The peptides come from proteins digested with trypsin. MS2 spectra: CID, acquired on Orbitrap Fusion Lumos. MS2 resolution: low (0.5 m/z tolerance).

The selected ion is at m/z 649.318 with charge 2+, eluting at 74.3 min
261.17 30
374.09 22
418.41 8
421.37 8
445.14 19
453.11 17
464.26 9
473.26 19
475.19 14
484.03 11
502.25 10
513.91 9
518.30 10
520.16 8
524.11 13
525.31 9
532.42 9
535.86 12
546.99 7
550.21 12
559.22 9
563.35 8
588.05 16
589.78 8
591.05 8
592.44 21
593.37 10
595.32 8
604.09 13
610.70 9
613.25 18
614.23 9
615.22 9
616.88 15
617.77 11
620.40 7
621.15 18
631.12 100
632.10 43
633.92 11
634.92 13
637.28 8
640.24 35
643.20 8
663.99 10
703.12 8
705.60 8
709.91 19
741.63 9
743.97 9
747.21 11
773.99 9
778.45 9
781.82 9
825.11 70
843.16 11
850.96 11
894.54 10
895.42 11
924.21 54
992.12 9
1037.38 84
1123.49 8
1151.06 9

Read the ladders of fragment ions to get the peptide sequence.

The precursor sits at m/z 649.318 with charge 2+, so the neutral mass is 1296.621 Da.

y fragments, read from the C-terminus, starting with one water and one proton (19.018):
y 453.11: +434.09 = a gap (residues unknown)
y 524.11: +71.00 = A
y 595.32: +71.21 = A
y 825.11: +229.79 = possibly D + D, or E + T, or M + V
y 924.21: +99.10 = V
y 1037.38: +113.17 = L/I
MH+ minus the last y ion: 260.25 = possibly E + M, or F + L/I, or L/I + M(+15.99), or P + Y

Take a proton (1.007) as the start and read the b series from the N-terminus:
b2 261.17: +260.16 = possibly E + M, or F + L/I, or L/I + M(+15.99), or P + Y
b3 374.09: +112.92 = L/I
b4 473.26: +99.17 = V
b5 588.05: +114.79 = D
b6 703.12: +115.07 = D
b 1123.49: +420.37 = a gap (residues unknown)
Mass difference, last b ion to MH+ minus H2O: 156.13 = R

From b 1123.49, y 453.11 and the neutral mass: 277.96 = possibly D + Y, or F + M, or M + M(+15.99)

From these steps alone: <gap 260.16>LVDDAA<gap 277.96>R. Read L as L or I.

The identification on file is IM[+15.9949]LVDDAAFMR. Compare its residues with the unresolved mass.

Gap 260.16 -> IM[+15.9949] (260.119)
Gap 277.96 -> FM (278.109)
Its calculated mass is 1296.621 Da, and the precursor gives 1296.621.

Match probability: 0.99
Marked peaks: 261.17 [b(2)] | 374.09 [b(3)] | 445.14 [a(4)] | 453.11 [y(3)] | 473.26 [b(4)] | 524.11 [y(4)] | 588.05 [b(5)] | 595.32 [y(5)] | 640.24 [parent-H2O++] | 703.12 [b(6)] | 825.11 [y(7)] | 924.21 [y(8)] | 1037.38 [y(9)] | 1123.49 [b(10)]